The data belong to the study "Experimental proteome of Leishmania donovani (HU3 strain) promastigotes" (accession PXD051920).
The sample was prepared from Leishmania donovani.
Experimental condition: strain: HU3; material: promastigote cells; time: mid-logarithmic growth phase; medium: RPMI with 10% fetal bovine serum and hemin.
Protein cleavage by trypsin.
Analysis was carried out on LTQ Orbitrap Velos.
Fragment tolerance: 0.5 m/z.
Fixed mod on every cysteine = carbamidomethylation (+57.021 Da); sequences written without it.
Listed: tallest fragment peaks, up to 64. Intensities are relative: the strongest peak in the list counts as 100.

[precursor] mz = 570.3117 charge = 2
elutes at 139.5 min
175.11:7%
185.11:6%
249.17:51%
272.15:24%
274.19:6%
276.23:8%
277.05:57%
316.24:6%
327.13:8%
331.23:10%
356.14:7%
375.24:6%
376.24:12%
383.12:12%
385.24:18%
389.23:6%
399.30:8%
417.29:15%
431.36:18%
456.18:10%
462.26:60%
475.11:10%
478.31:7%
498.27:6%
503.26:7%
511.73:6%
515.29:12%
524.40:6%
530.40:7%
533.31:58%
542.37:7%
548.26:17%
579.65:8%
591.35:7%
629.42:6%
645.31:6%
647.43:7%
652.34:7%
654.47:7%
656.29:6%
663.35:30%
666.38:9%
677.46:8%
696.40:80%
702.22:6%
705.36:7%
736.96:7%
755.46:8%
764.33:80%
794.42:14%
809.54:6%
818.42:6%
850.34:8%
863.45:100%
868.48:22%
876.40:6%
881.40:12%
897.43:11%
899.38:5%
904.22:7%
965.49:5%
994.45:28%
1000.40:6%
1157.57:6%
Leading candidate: YLVTDYLPR (0.99)
PTMs: none
Elemental formula: C54H82N12O15
Precursor mass error: +5.8 ppm
Bonds covered: 7 of 8
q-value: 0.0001
Neutral mass: 1138.609 Da
Order not shown by the fragments: Y1-L2
What each peak is:
mz,ion
175.11,y1+
249.17,a2+
272.15,y2+
277.05,b2+
376.24,b3+
385.24,y3+
548.26,y4+
645.31,y5-H2O+
663.35,y5+
755.46,b6+
764.33,y6+
850.34,b7-H2O+
863.45,y7+
868.48,b7+
965.49,b8+